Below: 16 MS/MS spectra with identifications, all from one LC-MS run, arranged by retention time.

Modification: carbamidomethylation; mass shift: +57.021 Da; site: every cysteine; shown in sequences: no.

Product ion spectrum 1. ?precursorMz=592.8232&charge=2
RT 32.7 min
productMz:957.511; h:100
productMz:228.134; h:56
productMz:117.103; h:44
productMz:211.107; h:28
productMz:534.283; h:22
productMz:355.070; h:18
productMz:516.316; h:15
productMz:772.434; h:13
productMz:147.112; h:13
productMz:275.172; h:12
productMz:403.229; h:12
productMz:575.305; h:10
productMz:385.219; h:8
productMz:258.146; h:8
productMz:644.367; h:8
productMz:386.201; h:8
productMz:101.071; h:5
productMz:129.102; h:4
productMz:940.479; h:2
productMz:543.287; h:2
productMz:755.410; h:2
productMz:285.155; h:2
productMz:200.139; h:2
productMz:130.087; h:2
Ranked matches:
1) VQGQQQLQQK (confidence 99%)
Elemental formula: C49H85N17O17
Monoisotopic mass: 1183.6309 Da
Share of listed intensity explained: 76%
Bonds covered: 9 of 9
Protein's organism: Pseudomonas putida
Peak identities: 147.112 y1, 275.172 y2, 403.229 y3, 516.316 y4, 644.367 y5, 772.434 y6, 957.511 y8, 543.287 y9²⁺, 228.134 b2, 285.155 b3, 129.102 y1-H2O, 130.087 y1-NH3, 258.146 y2-NH3, 385.219 y3-H2O, 386.201 y3-NH3, 755.410 y6-NH3, 940.479 y8-NH3, 211.107 b2-NH3, 200.139 a2, 101.071 imm(Q)

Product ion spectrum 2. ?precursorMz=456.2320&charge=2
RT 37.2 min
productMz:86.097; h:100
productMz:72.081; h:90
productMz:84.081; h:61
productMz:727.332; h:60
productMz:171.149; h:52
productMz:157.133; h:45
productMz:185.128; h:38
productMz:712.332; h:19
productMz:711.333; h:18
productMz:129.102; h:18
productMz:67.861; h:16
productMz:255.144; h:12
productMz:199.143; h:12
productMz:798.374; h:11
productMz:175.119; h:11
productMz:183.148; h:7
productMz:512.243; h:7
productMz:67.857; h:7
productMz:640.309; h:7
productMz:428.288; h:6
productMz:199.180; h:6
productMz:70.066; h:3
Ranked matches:
1) LASGAYSSR (confidence 99%)
Elemental formula: C38H62N12O14
Monoisotopic mass: 910.4508 Da
Share of listed intensity explained: 46%
Bonds covered: 5 of 8
Protein's organism: Pseudomonas putida
Peak identities: 175.119 y1, 512.243 y4, 640.309 y6, 727.332 y7, 798.374 y8, 185.128 b2, 157.133 a2, 86.097 imm(L/I)

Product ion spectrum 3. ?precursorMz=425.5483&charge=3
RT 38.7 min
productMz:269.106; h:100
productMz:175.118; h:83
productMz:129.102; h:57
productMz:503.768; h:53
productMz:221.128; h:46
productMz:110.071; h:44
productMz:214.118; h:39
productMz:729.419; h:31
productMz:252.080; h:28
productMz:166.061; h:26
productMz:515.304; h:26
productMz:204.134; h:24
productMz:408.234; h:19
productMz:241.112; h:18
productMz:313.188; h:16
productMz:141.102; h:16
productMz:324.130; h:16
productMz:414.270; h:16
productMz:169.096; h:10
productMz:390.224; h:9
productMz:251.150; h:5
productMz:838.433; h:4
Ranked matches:
1) MHPAAEHSPLGK (confidence 90%)
Elemental formula: C55H87N17O16S
Monoisotopic mass: 1273.6237 Da
Share of listed intensity explained: 46%
Bonds covered: 4 of 11
Protein's organism: Pseudomonas putida
Peak identities: 204.134 y2, 414.270 y4, 838.433 y8, 503.768 y10²⁺, 269.106 b2, 129.102 y1-H2O, 241.112 a2, 110.071 imm(H)

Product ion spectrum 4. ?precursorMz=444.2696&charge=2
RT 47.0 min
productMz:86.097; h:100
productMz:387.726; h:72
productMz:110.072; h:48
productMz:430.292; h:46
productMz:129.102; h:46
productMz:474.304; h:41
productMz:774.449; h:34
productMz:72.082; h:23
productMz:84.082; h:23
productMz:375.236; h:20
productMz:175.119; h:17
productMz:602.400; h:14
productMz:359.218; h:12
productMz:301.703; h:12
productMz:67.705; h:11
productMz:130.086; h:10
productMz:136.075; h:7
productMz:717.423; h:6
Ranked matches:
1) IGDKVSIR (confidence 99%)
Elemental formula: C38H70N12O12
Monoisotopic mass: 886.5236 Da
Share of listed intensity explained: 69%
Bonds covered: 6 of 7
Protein's organism: Pseudomonas putida
Peak identities: 175.119 y1, 375.236 y3, 474.304 y4, 602.400 y5, 301.703 y5²⁺, 717.423 y6, 359.218 y6²⁺, 774.449 y7, 387.726 y7²⁺, 72.082 imm(V), 84.082 imm(K-NH3), 86.097 imm(L/I)

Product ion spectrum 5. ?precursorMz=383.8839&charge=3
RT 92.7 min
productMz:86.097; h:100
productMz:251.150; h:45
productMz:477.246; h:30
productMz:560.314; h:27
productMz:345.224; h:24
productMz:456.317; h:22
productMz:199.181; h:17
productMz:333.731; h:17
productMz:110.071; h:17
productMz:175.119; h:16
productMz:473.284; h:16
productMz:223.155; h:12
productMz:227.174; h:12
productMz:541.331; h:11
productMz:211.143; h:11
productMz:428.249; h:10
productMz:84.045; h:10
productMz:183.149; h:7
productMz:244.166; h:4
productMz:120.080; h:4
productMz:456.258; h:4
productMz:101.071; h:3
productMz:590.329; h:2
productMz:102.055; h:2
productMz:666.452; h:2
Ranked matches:
1) HLPEISQGLR (confidence 99%)
Elemental formula: C50H84N16O15
Monoisotopic mass: 1148.6302 Da
Share of listed intensity explained: 77%
Bonds covered: 6 of 9
Protein's organism: Pseudomonas putida
Peak identities: 175.119 y1, 345.224 y3, 473.284 y4, 560.314 y5, 251.150 b2, 477.246 b4, 590.329 b5, 456.258 y4-NH3, 223.155 a2, 183.149 LP-CO internal, 211.143 LP internal, 84.045 imm(E-H2O), 86.097 imm(L/I), 101.071 imm(Q), 102.055 imm(E), 110.071 imm(H)

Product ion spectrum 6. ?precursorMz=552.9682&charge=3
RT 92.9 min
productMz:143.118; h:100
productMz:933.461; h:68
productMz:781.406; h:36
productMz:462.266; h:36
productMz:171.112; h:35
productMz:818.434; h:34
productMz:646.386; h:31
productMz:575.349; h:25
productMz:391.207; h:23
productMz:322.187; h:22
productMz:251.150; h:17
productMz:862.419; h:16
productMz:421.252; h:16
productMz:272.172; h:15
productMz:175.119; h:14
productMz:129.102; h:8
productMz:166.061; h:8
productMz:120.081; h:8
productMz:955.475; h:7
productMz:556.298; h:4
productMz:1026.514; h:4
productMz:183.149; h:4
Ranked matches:
1) IHAVPLASSPQFHPR (confidence 99%)
Elemental formula: C76H117N23O19
Monoisotopic mass: 1655.8896 Da
Share of listed intensity explained: 31%
Bonds covered: 9 of 14
Protein's organism: Pseudomonas putida
Peak identities: 175.119 y1, 272.172 y2, 556.298 y4, 781.406 y6, 391.207 y6²⁺, 955.475 y8, 1026.514 y9, 251.150 b2, 322.187 b3, 421.252 b4, 120.081 imm(F)

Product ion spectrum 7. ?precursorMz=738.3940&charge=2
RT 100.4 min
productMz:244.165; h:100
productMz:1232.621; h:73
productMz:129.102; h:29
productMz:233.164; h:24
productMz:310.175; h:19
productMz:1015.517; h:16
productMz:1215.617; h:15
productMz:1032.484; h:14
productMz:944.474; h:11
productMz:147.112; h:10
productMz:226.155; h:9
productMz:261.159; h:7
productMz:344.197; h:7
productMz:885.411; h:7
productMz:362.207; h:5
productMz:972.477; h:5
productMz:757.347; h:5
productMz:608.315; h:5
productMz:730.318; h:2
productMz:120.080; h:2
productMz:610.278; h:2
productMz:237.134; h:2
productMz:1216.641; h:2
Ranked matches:
1) FITVANVESRDPK (confidence 99%)
Elemental formula: C65H106N18O21
Monoisotopic mass: 1474.7780 Da
Share of listed intensity explained: 85%
Bonds covered: 6 of 12
Protein's organism: Pseudomonas putida
Peak identities: 147.112 y1, 244.165 y2, 944.474 y8, 1015.517 y9, 1215.617 y11, 608.315 y11²⁺, 261.159 b2, 362.207 b3, 1232.621 b11, 129.102 y1-H2O, 226.155 y2-H2O, 344.197 b3-H2O, 233.164 a2, 120.080 imm(F)

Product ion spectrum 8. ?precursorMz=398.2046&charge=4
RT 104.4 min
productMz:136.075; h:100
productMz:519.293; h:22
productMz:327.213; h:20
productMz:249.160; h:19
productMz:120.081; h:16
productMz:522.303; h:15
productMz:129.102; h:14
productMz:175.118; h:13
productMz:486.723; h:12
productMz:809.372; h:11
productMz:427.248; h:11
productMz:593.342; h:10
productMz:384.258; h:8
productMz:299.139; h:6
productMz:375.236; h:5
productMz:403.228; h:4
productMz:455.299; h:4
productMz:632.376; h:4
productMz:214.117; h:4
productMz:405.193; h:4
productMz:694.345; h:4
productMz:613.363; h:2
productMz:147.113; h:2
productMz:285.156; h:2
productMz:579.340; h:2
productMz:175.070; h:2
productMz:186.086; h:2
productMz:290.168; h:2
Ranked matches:
1) KAALAYYDDFKER (confidence 99%)
Elemental formula: C73H108N18O22
Monoisotopic mass: 1588.7886 Da
Share of listed intensity explained: 54%
Bonds covered: 7 of 12
Protein's organism: Pseudomonas putida
Peak identities: 175.118 y1, 290.168 y4²⁺, 694.345 y5, 809.372 y6, 405.193 y6²⁺, 486.723 y7²⁺, 384.258 b4, 455.299 b5, 120.081 imm(F), 136.075 imm(Y)

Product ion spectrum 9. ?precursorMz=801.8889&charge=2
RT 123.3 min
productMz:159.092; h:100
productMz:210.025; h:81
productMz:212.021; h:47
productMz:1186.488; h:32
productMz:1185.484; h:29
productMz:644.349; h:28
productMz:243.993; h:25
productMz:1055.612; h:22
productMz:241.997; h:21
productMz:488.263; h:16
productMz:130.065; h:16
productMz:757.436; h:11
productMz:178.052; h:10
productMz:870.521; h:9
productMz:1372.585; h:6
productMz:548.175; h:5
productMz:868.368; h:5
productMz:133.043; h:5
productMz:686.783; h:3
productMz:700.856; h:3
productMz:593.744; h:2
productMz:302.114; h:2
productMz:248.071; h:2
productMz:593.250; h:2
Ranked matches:
1) CSDNAGQLLGVGHFK (confidence 90%)
Elemental formula: C68H107N21O22S
Monoisotopic mass: 1601.7620 Da
Share of listed intensity explained: 20%
Bonds covered: 6 of 14
Protein's organism: Pseudomonas putida
Peak identities: 488.263 y4, 644.349 y6, 757.436 y7, 870.521 y8, 1055.612 y10, 248.071 b2, 548.175 b5, 133.043 a1

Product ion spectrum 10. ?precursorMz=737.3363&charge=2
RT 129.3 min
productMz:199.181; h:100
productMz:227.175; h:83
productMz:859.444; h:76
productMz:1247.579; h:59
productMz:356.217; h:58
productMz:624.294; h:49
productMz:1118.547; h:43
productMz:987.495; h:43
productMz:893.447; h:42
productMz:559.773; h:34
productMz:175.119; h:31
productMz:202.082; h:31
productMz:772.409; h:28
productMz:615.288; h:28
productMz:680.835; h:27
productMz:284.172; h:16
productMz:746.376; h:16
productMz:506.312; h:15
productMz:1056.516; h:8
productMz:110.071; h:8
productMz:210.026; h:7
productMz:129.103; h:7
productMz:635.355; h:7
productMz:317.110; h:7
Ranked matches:
1) SNDTYFYDLAHK (confidence 99%)
Elemental formula: C67H92N16O22
Monoisotopic mass: 1472.6572 Da
Share of listed intensity explained: 16%
Bonds covered: 6 of 11
Peak identities: 284.172 y2, 746.376 y6, 893.447 y7, 1056.516 y8, 202.082 b2, 317.110 b3, 129.103 y1-H2O, 110.071 imm(H)

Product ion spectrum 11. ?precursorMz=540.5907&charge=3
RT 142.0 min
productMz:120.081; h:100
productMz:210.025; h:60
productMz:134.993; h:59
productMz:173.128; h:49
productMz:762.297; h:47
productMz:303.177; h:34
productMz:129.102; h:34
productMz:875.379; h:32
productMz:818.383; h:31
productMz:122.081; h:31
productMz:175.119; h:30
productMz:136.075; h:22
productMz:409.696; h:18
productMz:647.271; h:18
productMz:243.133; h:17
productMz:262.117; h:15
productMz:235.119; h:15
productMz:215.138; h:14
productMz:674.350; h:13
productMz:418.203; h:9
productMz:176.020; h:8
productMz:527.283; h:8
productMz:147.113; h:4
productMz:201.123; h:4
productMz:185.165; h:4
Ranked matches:
1) IEAVNFALDNDDGAR (confidence 99%)
Elemental formula: C68H106N20O26
Monoisotopic mass: 1618.7587 Da
Share of listed intensity explained: 50%
Bonds covered: 9 of 14
Protein's organism: Pseudomonas putida
Peak identities: 175.119 y1, 303.177 y3, 418.203 y4, 647.271 y6, 762.297 y7, 875.379 y8, 243.133 b2, 527.283 b5, 674.350 b6, 215.138 a2, 262.117 NF internal, 120.081 imm(F)

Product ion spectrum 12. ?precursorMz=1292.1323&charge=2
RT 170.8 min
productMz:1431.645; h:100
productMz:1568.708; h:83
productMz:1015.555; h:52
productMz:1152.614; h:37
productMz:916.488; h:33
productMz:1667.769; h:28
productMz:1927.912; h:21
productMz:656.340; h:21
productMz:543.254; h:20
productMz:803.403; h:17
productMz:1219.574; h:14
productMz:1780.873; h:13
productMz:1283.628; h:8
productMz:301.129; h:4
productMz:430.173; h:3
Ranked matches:
1) HYEIIFLVHPDQSEQVGGMVER (confidence 90%)
Elemental formula: C115H175N31O35S
Monoisotopic mass: 2582.2588 Da
Share of listed intensity explained: 100%
Bonds covered: 9 of 21
Protein's organism: Pseudomonas putida
Peak identities: 1219.574 y11, 1431.645 y13, 1568.708 y14, 1667.769 y15, 1780.873 y16, 1927.912 y17, 301.129 b2, 430.173 b3, 543.254 b4, 656.340 b5, 803.403 b6, 916.488 b7, 1015.555 b8, 1152.614 b9, 1283.628 precursor-NH3²⁺

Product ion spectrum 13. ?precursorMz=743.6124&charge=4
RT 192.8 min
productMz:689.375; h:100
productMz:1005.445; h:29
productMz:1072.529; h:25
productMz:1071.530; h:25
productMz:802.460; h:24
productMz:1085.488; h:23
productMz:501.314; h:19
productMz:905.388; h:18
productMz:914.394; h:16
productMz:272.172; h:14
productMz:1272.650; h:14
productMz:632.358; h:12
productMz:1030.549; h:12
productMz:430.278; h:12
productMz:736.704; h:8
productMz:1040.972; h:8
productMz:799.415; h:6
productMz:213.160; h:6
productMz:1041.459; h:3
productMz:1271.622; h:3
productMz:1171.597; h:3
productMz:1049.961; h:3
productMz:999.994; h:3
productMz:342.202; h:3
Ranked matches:
1) RSESEYDTFGVGHSSTSISAALGMAIAAR (confidence 90%)
Elemental formula: C125H199N37O45S
Monoisotopic mass: 2970.4141 Da
Share of listed intensity explained: 68%
Bonds covered: 7 of 28
Protein's organism: Pseudomonas putida
Peak identities: 430.278 y4, 501.314 y5, 632.358 y6, 689.375 y7, 802.460 y8, 914.394 b17²⁺, 1049.961 b20²⁺, 1085.488 b21²⁺, 905.388 b17-H2O²⁺, 1005.445 b19-H2O²⁺, 1040.972 b20-H2O²⁺, 1041.459 b20-NH3²⁺

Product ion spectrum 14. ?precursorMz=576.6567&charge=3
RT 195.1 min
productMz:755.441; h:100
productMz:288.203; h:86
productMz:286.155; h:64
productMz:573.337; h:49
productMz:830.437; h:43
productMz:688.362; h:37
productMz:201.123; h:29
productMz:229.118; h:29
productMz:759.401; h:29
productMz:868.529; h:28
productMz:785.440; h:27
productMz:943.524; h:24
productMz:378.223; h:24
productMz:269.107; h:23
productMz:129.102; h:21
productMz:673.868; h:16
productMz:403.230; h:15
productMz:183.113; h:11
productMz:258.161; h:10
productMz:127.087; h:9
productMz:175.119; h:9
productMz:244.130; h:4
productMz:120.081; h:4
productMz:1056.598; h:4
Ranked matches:
1) LDSLDKIIAADGIDLR (confidence 99%)
Elemental formula: C75H130N20O26
Monoisotopic mass: 1726.9465 Da
Share of listed intensity explained: 56%
Bonds covered: 10 of 15
Protein's organism: Pseudomonas putida
Peak identities: 175.119 y1, 288.203 y2, 403.230 y3, 573.337 y5, 688.362 y6, 759.401 y7, 830.437 y8, 943.524 y9, 1056.598 y10, 229.118 b2, 785.440 b7, 201.123 a2, 244.130 DK internal

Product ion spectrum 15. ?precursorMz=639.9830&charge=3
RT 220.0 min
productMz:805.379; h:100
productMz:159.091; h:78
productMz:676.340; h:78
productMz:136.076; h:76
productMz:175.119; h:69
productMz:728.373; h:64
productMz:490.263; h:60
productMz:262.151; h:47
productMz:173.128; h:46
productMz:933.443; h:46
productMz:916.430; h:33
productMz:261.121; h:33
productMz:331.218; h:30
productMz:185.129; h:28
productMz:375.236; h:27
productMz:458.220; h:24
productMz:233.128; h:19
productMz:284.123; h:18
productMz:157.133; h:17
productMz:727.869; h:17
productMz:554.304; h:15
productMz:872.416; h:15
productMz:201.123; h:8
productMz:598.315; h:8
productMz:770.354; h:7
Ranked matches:
1) LAEWLDSGLQEWDISR (confidence 99%)
Elemental formula: C86H128N22O28
Monoisotopic mass: 1916.9268 Da
Share of listed intensity explained: 67%
Bonds covered: 9 of 15
Protein's organism: Pseudomonas putida
Peak identities: 175.119 y1, 262.151 y2, 375.236 y3, 490.263 y4, 676.340 y5, 805.379 y6, 933.443 y7, 185.129 b2, 872.416 b8, 458.220 y7-H2O²⁺, 157.133 a2, 173.128 IS-CO internal, 201.123 IS internal, 159.091 imm(W)

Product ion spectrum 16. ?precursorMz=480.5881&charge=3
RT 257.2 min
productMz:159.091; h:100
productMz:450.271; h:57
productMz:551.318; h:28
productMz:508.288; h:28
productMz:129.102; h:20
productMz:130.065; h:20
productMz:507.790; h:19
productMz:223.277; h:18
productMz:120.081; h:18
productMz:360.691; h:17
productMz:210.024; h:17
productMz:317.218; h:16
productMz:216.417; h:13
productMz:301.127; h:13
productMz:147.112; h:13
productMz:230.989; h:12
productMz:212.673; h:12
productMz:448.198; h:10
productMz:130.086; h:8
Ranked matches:
1) WNFLAAWAYGLK (confidence 90%)
Elemental formula: C73H98N16O15
Monoisotopic mass: 1438.7398 Da
Share of listed intensity explained: 55%
Bonds covered: 5 of 11
Protein's organism: Pseudomonas putida
Peak identities: 147.112 y1, 317.218 y3, 551.318 y5, 301.127 b2, 448.198 b3, 129.102 y1-H2O, 130.086 y1-NH3, 360.691 y6-NH3²⁺, 120.081 imm(F), 159.091 imm(W)

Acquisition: This sample is of Pseudomonas putida KT2440 origin. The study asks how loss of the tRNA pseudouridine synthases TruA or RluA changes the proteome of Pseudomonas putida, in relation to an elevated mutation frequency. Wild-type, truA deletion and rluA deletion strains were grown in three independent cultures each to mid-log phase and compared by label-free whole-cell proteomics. The peptides result from digestion with trypsin. The mass spectrometer was LTQ Orbitrap XL.